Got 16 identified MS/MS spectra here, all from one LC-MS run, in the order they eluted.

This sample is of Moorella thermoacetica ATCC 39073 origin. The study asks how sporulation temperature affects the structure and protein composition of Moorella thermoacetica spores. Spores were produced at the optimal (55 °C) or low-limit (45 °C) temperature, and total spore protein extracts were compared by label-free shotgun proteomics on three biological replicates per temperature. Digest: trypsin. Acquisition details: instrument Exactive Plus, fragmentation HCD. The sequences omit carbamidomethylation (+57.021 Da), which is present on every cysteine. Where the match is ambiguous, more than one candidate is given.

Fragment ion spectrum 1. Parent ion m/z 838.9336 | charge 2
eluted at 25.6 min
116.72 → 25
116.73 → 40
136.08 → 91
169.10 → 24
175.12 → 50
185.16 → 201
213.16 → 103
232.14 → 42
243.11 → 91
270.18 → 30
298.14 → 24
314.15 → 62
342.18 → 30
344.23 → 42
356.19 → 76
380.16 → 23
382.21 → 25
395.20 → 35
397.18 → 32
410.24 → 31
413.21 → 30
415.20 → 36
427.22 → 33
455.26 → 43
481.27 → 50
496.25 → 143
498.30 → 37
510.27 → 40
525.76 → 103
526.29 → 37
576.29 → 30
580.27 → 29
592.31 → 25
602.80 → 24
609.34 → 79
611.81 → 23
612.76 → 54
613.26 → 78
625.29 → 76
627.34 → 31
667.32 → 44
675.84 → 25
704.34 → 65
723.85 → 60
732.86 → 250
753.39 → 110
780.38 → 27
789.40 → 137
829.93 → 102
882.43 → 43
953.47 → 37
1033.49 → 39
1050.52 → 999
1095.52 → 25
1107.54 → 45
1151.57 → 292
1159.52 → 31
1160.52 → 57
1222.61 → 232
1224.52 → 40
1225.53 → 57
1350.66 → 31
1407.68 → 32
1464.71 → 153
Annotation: Y immonium at 136.08, PA internal at 169.10, y1 at 175.12, a2 at 185.16, b2 at 213.16, y2 at 232.14, GGQ internal at 243.11, b3 at 270.18, PAE internal at 298.14, GGQA internal at 314.15, LGGQ internal at 356.19, y3 at 395.20, b5 at 455.26, y4 at 496.25, y9(2+) at 525.76, y10(2+) at 576.29, y11-18(2+) at 602.80, b7-18 at 609.34, y11(2+) at 611.81, y5 at 625.29, b7 at 627.34, y12-17(2+) at 667.32, y12(2+) at 675.84, y13(2+) at 704.34, y14-18(2+) at 723.85, y14(2+) at 732.86, y6 at 753.39, y15(2+) at 789.40, precursor-18(2+) at 829.93, y7 at 882.43, y8 at 953.47, y9-17 at 1033.49, y9 at 1050.52, y10 at 1151.57, y11 at 1222.61, y12 at 1350.66, y13 at 1407.68, y14 at 1464.71
Matches: {"VLGGQATPAEKETYGR": 0.99}

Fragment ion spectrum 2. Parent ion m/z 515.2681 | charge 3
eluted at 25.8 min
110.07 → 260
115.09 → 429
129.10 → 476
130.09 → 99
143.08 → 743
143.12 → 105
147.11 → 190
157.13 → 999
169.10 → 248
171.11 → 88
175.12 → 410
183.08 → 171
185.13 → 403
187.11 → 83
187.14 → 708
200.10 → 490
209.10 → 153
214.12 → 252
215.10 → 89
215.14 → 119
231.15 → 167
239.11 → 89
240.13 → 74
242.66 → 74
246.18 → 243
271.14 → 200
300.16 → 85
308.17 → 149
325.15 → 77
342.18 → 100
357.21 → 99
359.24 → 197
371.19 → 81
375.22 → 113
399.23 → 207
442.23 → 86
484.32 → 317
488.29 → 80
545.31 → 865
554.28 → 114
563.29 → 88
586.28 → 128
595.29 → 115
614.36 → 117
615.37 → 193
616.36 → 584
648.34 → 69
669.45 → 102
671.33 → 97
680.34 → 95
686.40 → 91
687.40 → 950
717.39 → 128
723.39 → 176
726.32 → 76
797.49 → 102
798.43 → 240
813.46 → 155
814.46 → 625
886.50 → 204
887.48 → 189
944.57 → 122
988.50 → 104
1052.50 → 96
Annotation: H immonium at 110.07, a2 at 157.13, y1 at 175.12, b2 at 185.13, GEI internal at 300.16, VAH internal at 308.17, y3 at 359.24, AGEI internal at 371.19, y4 at 488.29, y5 at 545.31, y11-64(2+) at 563.29, y11-18(2+) at 586.28, y11(2+) at 595.29, y13-64(2+) at 648.34, y13-18(2+) at 671.33, y13(2+) at 680.34, y7 at 717.39, y10-64 at 988.50, y10 at 1052.50
Matches: {"ALVAHTSM(ox)TAGEIAR": 0.99}
Probable co-eluting peptide: AAAQAAGLEVK, 2+, precursor 514.79. Ions: b2 at 143.08, y1 at 147.11, b3 at 214.12, y2 at 246.18, b4 at 342.18, y3 at 375.22, y7 at 687.40, y9 at 886.50

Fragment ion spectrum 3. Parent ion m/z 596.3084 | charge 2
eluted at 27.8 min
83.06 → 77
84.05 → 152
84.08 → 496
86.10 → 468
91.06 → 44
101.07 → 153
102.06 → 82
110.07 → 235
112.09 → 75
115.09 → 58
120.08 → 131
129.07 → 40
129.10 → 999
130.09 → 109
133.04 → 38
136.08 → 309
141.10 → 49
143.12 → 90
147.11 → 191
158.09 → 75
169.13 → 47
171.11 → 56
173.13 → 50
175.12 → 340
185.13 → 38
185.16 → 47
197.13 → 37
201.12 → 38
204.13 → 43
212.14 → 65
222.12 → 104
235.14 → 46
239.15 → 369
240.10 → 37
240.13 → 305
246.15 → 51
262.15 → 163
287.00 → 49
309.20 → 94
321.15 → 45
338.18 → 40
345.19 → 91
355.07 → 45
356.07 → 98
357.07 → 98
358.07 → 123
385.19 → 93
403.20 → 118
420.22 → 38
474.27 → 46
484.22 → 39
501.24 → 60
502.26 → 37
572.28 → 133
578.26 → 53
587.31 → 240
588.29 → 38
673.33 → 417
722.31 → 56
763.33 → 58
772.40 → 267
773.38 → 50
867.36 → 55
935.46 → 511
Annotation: Q-17 immonium at 84.05, K-17 immonium at 84.08, a1 at 101.07, R-17 immonium at 112.09, Y immonium at 136.08, y1-17 at 158.09, VT-28 internal at 173.13, y1 at 175.12, VT internal at 201.12, b2-18 at 239.15, b2-17 at 240.13, y2-17 at 321.15, y2 at 338.18, b3-17 at 403.20, b3 at 420.22, y3-17 at 484.22, y3 at 501.24, b4-17 at 502.26, y4 at 572.28, precursor-18(2+) at 587.31, y5 at 673.33, y6 at 772.40, y7 at 935.46
Matches: {"QKYVTAYYR": 0.90}

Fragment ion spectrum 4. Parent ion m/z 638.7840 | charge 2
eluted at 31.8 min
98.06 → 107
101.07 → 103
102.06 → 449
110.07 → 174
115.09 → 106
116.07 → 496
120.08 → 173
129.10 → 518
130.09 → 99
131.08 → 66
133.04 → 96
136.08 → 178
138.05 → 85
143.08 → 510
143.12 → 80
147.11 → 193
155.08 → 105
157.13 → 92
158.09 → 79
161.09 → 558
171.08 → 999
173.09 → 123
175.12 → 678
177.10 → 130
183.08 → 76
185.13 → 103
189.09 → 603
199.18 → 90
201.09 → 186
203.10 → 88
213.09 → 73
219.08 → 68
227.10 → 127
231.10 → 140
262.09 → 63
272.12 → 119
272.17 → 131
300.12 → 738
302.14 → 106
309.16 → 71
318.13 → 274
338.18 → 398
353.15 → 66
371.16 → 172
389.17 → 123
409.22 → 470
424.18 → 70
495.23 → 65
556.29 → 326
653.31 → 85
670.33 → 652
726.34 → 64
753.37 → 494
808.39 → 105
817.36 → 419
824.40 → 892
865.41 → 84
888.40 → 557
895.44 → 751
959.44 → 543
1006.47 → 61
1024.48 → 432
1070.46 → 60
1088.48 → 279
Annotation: E immonium at 102.06, AA-28 internal at 115.09, F immonium at 120.08, Y immonium at 136.08, AA internal at 143.08, y1-17 at 158.09, a2 at 161.09, b2-18 at 171.08, EA-28 internal at 173.09, y1 at 175.12, EA-18 internal at 183.08, b2 at 189.09, EA internal at 201.09, TE-28 internal at 203.10, TE-18 internal at 213.09, AM(ox) internal at 219.08, TE internal at 231.10, M(ox)N internal at 262.09, EAA internal at 272.12, b3-18 at 300.12, TEA internal at 302.14, b3 at 318.13, y2 at 338.18, b4-18 at 371.16, b4 at 389.17, y3 at 409.22, y4 at 556.29, y5-17 at 653.31, y5 at 670.33, y6-64 at 753.37, y6 at 817.36, y7-64 at 824.40, y7 at 888.40, y8-64 at 895.44, y8 at 959.44, y9-64 at 1024.48, y9 at 1088.48
Matches: {"STEAAM(ox)NFAYR": 0.99}

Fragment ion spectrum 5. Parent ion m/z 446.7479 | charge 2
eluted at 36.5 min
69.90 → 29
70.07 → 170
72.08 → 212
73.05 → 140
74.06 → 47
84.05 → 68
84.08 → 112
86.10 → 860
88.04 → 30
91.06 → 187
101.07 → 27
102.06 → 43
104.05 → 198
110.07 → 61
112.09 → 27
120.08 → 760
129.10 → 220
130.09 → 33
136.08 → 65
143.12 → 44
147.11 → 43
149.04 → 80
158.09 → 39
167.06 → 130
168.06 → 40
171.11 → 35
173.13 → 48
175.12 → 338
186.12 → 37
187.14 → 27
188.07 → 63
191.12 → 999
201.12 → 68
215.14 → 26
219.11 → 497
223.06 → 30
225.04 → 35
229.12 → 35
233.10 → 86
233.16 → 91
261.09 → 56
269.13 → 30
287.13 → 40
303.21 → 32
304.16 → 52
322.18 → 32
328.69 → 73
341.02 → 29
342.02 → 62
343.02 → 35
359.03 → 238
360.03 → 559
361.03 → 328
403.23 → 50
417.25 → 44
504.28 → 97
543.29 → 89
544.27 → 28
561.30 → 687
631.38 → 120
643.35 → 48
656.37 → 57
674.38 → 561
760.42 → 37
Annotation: V immonium at 72.08, T immonium at 74.06, E-18 immonium at 84.05, L/I immonium at 86.10, E immonium at 102.06, R-17 immonium at 112.09, F immonium at 120.08, LG-28 internal at 143.12, y1-17 at 158.09, LG internal at 171.11, TV-28 internal at 173.13, y1 at 175.12, a2 at 191.12, TV internal at 201.12, b2 at 219.11, VE internal at 229.12, y2-17 at 287.13, y2 at 304.16, y6-18(2+) at 328.69, y3 at 403.23, y4 at 504.28, y5-18 at 543.29, y5-17 at 544.27, y5 at 561.30, y6-18 at 656.37, y6 at 674.38
Matches: {"AFLGTVER": 0.99}

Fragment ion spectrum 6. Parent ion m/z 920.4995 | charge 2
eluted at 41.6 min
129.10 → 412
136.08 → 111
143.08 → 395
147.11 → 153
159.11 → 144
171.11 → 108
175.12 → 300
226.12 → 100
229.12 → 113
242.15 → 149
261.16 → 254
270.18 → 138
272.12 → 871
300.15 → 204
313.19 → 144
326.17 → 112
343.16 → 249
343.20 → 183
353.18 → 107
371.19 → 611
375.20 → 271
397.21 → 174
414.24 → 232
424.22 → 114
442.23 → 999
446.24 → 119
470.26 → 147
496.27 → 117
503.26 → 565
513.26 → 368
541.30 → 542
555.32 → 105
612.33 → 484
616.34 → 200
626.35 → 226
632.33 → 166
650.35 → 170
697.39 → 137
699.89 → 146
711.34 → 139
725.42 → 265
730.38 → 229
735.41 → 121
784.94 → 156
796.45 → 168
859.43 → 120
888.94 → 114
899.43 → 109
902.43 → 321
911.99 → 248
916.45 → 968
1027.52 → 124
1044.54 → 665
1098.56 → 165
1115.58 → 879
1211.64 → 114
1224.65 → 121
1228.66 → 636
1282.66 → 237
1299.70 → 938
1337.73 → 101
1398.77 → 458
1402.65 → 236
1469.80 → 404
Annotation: y1-18 at 129.10, b2 at 143.08, y1 at 147.11, VA internal at 171.11, EV internal at 229.12, AVA internal at 242.15, y2 at 261.16, VAV internal at 270.18, b3 at 272.12, AEV internal at 300.15, a4 at 343.20, b4-18 at 353.18, b4 at 371.19, y3 at 375.20, b5-18 at 424.22, b5 at 442.23, y4 at 446.24, y5 at 503.26, b6 at 541.30, b7 at 612.33, y6 at 616.34, y13(2+) at 650.35, y14(2+) at 699.89, b8 at 725.42, y7 at 730.38, y15(2+) at 735.41, y16(2+) at 784.94, b9 at 796.45, y8 at 859.43, y9-17 at 899.43, precursor-17(2+) at 911.99, y9 at 916.45, y10-17 at 1027.52, y10 at 1044.54, y11-17 at 1098.56, y11 at 1115.58, y12-17 at 1211.64, b13 at 1224.65, y12 at 1228.66, y13-17 at 1282.66, y13 at 1299.70, b14 at 1337.73, y14 at 1398.77, y15 at 1469.80
Matches: {"AAEVAVALAKGENIGANNK": 0.99}

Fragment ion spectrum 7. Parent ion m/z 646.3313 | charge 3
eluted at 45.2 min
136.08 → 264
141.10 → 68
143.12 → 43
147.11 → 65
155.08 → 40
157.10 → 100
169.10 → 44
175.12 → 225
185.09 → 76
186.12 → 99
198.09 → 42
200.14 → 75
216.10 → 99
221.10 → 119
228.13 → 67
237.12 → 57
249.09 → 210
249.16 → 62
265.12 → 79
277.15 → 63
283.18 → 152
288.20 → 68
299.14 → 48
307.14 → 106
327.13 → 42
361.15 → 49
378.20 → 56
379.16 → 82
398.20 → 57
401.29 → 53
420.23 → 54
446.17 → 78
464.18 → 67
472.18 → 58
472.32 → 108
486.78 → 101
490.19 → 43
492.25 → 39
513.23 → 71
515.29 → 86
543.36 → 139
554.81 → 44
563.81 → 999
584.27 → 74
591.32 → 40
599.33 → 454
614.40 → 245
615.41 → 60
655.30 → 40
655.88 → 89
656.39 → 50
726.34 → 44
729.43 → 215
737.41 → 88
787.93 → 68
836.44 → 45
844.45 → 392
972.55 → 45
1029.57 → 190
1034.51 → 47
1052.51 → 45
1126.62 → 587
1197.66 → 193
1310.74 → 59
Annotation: Y immonium at 136.08, AP-28 internal at 141.10, PG internal at 155.08, AP internal at 169.10, y1 at 175.12, b2-64 at 185.09, GK internal at 186.12, TN-18 internal at 198.09, TN internal at 216.10, a2 at 221.10, TY-28 internal at 237.12, b2 at 249.09, YI-28 internal at 249.16, TY internal at 265.12, YI internal at 277.15, PGK internal at 283.18, y2 at 288.20, b3-64 at 299.14, NTY-18 internal at 361.15, TYI internal at 378.20, NTY internal at 379.16, PGKD internal at 398.20, y3 at 401.29, b4-18 at 446.17, b4 at 464.18, y4 at 472.32, y9(2+) at 486.78, NTYI internal at 492.25, PGKDD internal at 513.23, y10(2+) at 515.29, y5 at 543.36, y11-18(2+) at 554.81, y11(2+) at 563.81, PGKDDA internal at 584.27, y12(2+) at 599.33, y6 at 614.40, y13(2+) at 655.88, y7 at 729.43, y14(2+) at 737.41, y15(2+) at 787.93, y16-17(2+) at 836.44, y8 at 844.45, y9 at 972.55, y10 at 1029.57, y11 at 1126.62, y12 at 1197.66, y13 at 1310.74
Matches: {"M(ox)TNTYIAPGKDDAAAILR": 0.99}

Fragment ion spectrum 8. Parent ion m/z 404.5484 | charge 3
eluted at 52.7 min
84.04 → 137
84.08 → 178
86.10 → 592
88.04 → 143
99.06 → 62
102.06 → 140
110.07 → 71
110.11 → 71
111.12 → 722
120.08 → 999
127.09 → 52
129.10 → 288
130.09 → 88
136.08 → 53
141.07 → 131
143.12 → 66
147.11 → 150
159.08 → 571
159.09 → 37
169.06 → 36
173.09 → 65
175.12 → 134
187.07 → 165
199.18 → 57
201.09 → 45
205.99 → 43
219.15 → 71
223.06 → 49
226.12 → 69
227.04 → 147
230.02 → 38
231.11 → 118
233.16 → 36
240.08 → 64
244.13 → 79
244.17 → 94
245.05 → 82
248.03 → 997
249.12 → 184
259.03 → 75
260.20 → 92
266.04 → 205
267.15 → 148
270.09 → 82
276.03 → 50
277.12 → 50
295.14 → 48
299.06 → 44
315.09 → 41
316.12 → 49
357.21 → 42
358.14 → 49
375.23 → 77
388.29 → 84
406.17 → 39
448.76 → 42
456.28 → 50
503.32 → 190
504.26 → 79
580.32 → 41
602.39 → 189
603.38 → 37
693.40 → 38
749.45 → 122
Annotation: E-18 immonium at 84.04, K-17 immonium at 84.08, L/I immonium at 86.10, a1 at 88.04, E immonium at 102.06, F immonium at 120.08, y1-18 at 129.10, y1-17 at 130.09, y1 at 147.11, a2 at 159.08, b2-18 at 169.06, b2 at 187.07, y2 at 260.20, b3 at 316.12, DKL internal at 357.21, y6(2+) at 375.23, y3 at 388.29, y7(2+) at 448.76, VDKL internal at 456.28, y4 at 503.32, y5 at 602.39, y6 at 749.45
Matches: {"DAEFFVDKLK": 0.99}

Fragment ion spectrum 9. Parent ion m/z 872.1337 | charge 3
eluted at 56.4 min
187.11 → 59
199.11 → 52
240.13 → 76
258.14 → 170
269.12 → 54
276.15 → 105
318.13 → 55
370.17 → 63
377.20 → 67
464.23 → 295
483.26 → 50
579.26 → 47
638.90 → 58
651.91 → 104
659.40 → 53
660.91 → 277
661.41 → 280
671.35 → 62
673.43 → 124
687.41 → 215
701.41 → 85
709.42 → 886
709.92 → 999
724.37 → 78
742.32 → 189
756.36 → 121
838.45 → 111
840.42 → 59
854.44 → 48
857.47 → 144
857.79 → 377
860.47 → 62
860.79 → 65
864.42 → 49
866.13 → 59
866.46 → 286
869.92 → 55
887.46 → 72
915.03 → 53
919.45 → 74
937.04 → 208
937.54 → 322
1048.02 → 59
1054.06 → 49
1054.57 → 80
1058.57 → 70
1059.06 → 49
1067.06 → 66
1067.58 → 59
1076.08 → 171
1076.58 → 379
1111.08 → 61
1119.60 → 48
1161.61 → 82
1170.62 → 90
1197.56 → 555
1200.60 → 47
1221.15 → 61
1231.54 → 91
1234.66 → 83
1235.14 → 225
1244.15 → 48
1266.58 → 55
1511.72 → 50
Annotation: b2 at 199.11, y2-18 at 258.14, PGN internal at 269.12, y2 at 276.15, STE internal at 318.13, b4 at 370.17, y3 at 377.20, y4 at 464.23, b5 at 483.26, y5 at 579.26, b12(2+) at 651.91, b13(2+) at 709.42, b13(2+)+i at 709.92, y6 at 742.32, y23(3+) at 838.45, precursor-18(3+) at 866.13, precursor-17(3+) at 866.46, b18(2+) at 937.04, b18(2+)+i at 937.54, b20(2+) at 1076.08, b20(2+)+i at 1076.58, b21-17(2+) at 1111.08, b21(2+) at 1119.60, b22-17(2+) at 1161.61, y11 at 1197.56
Matches: {"TPGNIIALRPLRDGVIADYDSTEK": 0.90}

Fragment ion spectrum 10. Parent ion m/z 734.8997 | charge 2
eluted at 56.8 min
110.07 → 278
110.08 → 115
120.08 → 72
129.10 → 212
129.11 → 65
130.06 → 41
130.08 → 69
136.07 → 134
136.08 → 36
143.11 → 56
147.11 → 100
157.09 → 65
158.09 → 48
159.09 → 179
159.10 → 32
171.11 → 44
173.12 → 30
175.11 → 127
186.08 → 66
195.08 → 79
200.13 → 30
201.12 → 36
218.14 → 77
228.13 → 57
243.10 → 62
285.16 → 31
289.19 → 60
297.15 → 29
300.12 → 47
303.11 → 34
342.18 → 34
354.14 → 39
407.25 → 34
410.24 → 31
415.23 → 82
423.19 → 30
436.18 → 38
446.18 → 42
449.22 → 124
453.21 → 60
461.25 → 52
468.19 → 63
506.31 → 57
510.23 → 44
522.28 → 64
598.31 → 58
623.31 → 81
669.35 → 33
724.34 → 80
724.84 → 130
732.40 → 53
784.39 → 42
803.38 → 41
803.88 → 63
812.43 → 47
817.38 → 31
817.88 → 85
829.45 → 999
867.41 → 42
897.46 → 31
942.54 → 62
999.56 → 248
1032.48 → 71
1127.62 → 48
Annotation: VAN internal at 285.16, b4 at 342.18, y7(2+) at 415.23, b5-17 at 453.21, y4 at 506.31, b6-17 at 510.23, b7-17 at 623.31, y6 at 732.40, y7-17 at 812.43, y7 at 829.45, y8 at 942.54, y9 at 999.56, y10 at 1127.62
Matches: {"GVANQGLPPELAFR": 0.90}

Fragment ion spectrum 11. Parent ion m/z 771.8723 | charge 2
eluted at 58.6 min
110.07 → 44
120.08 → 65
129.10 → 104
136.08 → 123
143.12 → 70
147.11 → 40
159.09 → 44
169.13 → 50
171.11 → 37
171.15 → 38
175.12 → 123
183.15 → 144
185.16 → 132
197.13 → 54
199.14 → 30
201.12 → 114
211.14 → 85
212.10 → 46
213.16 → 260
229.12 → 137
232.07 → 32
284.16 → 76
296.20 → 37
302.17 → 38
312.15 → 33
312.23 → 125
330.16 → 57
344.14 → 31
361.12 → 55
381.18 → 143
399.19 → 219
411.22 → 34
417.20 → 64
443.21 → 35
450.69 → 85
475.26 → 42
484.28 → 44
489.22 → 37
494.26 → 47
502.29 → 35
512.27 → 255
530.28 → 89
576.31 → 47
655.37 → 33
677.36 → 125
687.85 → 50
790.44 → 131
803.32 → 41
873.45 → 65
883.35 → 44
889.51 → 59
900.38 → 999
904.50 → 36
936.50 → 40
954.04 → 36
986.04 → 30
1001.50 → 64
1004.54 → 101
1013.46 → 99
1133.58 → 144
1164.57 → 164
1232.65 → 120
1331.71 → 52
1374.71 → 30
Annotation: y1 at 175.12, IP-28 internal at 183.15, a2 at 201.12, IP internal at 211.14, b2 at 229.12, a3 at 302.17, b3-18 at 312.15, b3 at 330.16, b4-18 at 399.19, b4 at 417.20, y8(2+) at 450.69, y4 at 489.22, a5 at 502.29, b5-18 at 512.27, b5 at 530.28, y7 at 803.32, y8-17 at 883.35, y8 at 900.38, y9 at 1013.46
Matches: {"DITSLIPGPCPCGR": 0.99}
Probable co-eluting peptide: VLVVEDVITTGGSVR, 2+, precursor 772.44. Ions: b2 at 213.16, b3 at 312.23, y5 at 475.26, y6 at 576.31, y7 at 677.36, y8 at 790.44, y9 at 889.51, y10 at 1004.54, y11 at 1133.58, y12 at 1232.65, y13 at 1331.71

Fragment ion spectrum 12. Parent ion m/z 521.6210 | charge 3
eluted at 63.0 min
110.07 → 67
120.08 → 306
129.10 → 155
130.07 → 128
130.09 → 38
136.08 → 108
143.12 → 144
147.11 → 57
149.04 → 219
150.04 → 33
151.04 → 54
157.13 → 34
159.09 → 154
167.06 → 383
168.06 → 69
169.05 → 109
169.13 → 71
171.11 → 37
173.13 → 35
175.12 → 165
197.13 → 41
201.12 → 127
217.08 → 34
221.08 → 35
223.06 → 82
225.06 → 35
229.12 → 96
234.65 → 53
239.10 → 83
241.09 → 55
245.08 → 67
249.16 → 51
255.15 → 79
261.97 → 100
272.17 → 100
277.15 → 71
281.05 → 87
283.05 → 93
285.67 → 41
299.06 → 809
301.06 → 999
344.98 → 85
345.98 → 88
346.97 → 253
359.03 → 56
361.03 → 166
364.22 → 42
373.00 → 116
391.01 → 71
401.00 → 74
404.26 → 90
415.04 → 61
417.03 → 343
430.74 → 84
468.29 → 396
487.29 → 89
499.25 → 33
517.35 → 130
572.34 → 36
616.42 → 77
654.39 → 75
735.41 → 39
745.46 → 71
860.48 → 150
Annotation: F immonium at 120.08, Y immonium at 136.08, W immonium at 159.09, y1 at 175.12, y4(2+) at 234.65, y2-17 at 255.15, y2 at 272.17, y4 at 468.29, y6 at 654.39
Matches: {"GNKYFIWSVPVPR": 0.90}

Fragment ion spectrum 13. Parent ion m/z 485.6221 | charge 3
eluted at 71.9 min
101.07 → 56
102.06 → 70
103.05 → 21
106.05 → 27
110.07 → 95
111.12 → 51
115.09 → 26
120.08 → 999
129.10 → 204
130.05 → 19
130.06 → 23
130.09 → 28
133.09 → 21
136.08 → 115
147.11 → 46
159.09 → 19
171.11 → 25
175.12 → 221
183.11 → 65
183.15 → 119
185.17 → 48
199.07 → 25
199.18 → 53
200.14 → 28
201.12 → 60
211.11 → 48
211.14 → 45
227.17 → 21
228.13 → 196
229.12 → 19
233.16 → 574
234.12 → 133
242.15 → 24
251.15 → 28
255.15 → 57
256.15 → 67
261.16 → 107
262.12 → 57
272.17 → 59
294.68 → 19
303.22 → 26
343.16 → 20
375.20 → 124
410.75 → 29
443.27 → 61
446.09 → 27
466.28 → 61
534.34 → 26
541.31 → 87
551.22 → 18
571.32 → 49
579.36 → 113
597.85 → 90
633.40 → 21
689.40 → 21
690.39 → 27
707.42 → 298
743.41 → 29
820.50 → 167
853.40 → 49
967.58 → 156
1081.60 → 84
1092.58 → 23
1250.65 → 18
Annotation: Q immonium at 101.07, F immonium at 120.08, Y immonium at 136.08, y1 at 175.12, IL-28 internal at 199.18, LN-28 internal at 200.14, IL internal at 227.17, LN internal at 228.13, a2 at 233.16, NF-28 internal at 234.12, IQ internal at 242.15, b2 at 261.16, NF internal at 262.12, y2 at 303.22, LNF internal at 375.20, y6(2+) at 410.75, y3 at 466.28, y8(2+) at 541.31, y4 at 579.36, y9(2+) at 597.85, y5-17 at 690.39, y5 at 707.42, y6 at 820.50, y7 at 967.58, y8 at 1081.60
Matches: {"FILNFIQLYKR": 0.99}

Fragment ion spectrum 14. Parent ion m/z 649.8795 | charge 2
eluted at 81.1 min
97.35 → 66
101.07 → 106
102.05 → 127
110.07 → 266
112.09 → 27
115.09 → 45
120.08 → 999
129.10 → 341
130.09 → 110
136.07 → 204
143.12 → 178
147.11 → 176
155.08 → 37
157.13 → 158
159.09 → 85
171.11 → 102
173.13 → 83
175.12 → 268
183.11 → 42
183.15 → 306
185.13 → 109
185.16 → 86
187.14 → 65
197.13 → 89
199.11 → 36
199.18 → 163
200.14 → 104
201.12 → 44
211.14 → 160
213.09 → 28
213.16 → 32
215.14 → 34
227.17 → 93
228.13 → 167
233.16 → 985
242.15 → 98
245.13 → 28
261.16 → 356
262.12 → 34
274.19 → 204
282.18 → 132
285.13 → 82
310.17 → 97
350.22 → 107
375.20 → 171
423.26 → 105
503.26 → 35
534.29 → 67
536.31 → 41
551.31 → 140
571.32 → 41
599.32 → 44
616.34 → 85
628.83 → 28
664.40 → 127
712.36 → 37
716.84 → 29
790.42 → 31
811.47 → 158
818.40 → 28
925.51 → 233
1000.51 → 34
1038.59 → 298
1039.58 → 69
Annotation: Q immonium at 101.07, F immonium at 120.08, y1-18 at 129.10, y1-17 at 130.09, Y immonium at 136.07, y1 at 147.11, IL-28 internal at 199.18, LN-28 internal at 200.14, IL internal at 227.17, LN internal at 228.13, a2 at 233.16, IQ internal at 242.15, b2 at 261.16, NF internal at 262.12, y2 at 310.17, LNF internal at 375.20, y3 at 423.26, NFIQ internal at 503.26, y4-17 at 534.29, y4 at 551.31, y5 at 664.40, y6 at 811.47, y7 at 925.51, y8 at 1038.59
Matches: {"FILNFIQLYK": 0.99}

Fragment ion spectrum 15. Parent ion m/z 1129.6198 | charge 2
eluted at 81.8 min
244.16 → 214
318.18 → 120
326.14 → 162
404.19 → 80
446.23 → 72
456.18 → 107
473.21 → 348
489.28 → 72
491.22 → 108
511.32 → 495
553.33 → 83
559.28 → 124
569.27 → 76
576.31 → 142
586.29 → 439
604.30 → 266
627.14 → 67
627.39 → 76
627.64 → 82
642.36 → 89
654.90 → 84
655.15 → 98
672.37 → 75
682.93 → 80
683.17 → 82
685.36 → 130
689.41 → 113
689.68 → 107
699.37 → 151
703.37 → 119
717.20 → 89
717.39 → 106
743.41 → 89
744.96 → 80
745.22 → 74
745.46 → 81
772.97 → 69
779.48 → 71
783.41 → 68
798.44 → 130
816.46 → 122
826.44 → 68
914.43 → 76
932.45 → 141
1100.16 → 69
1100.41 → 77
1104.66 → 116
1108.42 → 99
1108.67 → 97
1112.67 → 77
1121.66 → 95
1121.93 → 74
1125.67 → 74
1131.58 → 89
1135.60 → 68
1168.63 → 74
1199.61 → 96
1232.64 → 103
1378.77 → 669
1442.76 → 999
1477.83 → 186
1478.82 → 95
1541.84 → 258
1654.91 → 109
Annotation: y2 at 244.16, GFI internal at 318.18, y5 at 511.32, PITGAI internal at 553.33, a7 at 576.31, b7-18 at 586.29, b7 at 604.30, y6 at 642.36, b8-18 at 699.37, b8 at 717.39, y7 at 743.41, b9-18 at 798.44, b9 at 816.46, y8-64 at 826.44, y11 at 1131.58, y12-64 at 1168.63, y12 at 1232.64, y14-64 at 1378.77, y14 at 1442.76, y15-64 at 1477.83, y15 at 1541.84, y16 at 1654.91
Matches: {"LSAGAGFIVPITGAIM(ox)TMPGLPK": 0.90}

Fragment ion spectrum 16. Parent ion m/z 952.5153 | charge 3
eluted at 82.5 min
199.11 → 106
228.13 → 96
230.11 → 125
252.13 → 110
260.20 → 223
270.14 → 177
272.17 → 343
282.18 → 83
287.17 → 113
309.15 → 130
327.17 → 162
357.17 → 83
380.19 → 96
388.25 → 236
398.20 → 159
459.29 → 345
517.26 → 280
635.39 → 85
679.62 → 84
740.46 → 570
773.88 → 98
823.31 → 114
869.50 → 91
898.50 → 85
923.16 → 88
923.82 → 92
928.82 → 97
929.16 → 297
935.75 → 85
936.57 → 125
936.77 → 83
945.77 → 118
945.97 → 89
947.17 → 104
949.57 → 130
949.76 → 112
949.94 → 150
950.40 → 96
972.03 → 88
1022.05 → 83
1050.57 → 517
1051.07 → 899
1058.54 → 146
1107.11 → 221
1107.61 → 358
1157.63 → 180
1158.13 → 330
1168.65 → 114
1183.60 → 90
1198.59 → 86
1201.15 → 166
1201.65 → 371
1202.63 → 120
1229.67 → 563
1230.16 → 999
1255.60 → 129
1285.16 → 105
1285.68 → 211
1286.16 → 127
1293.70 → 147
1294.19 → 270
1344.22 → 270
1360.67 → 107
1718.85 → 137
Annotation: b3-18 at 252.13, y2 at 260.20, b3 at 270.14, PAI internal at 282.18, PTQ-18 internal at 309.15, PTQ internal at 327.17, b4-18 at 380.19, y4 at 388.25, b4 at 398.20, y5 at 459.29, y8 at 740.46, y9 at 869.50, y19(2+) at 1022.05, y20(2+) at 1050.57, y20(2+)+i at 1051.07, b20(2+) at 1058.54, y21(2+) at 1107.11, y21(2+)+i at 1107.61, y22(2+) at 1157.63, y22(2+)+i at 1158.13, y12 at 1168.65, y23(2+) at 1201.15, y23(2+)+i at 1201.65, y24(2+) at 1229.67, y25-17(2+) at 1285.16, y25(2+) at 1293.70, y25(2+)+i at 1294.19, y26(2+) at 1344.22
Matches: {"APTQGSTIGTFIVREEGELEPAIAGALK": 0.90}